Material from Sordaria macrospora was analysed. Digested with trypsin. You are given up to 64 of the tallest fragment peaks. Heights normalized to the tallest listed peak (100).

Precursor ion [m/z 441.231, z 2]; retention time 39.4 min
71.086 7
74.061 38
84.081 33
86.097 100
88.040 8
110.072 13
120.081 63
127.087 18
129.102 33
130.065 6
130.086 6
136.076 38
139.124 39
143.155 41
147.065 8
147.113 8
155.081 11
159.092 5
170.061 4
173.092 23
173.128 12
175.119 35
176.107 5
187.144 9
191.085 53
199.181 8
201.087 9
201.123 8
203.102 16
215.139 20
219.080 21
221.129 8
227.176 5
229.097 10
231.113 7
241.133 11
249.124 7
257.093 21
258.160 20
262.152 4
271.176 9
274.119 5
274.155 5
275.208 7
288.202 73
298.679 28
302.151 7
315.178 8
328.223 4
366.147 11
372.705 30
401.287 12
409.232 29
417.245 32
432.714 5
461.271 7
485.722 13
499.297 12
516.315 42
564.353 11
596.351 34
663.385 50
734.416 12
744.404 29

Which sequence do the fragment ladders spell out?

The precursor is at m/z 441.231, its charge is 2+, and its neutral mass is 880.447 Da.

Series: y; read from: C-terminus; start: water plus a proton (19.018):
y1 175.119: +156.101 = R
y2 288.202: +113.083 = L/I
y3 417.245: +129.043 = E
y4 516.315: +99.070 = V
y5 663.385: +147.070 = F
y6 734.416: +71.031 = A
From the last y ion to the intact peptide (MH+): 147.04 = M(+15.99)

The b series goes from the N-terminus, and its starting value is a proton (1.007):
b2 219.080: +218.073 = a mass that would fit A + M(+15.99), or M + S
b3 366.147: +147.067 = F

The sequence assigned to this spectrum is M[Oxidation]AFVELR, and its computed mass is 880.448 Da. These steps cannot tell L from I.

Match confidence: 99%
Assignments: 86.10 imm L/I, 288.20 y2+, 120.08 imm F, 191.09 a2+, 663.39 y5+, 516.32 y4+, 175.12 y1+, 417.25 y3+, 409.23 parent-CH4SO++, 219.08 b2+, 734.42 y6+, 155.08 b2-CH4SO+, 366.15 b3+, 271.18 y2-NH3+, 302.15 b3-CH4SO+, 432.71 parent-NH3++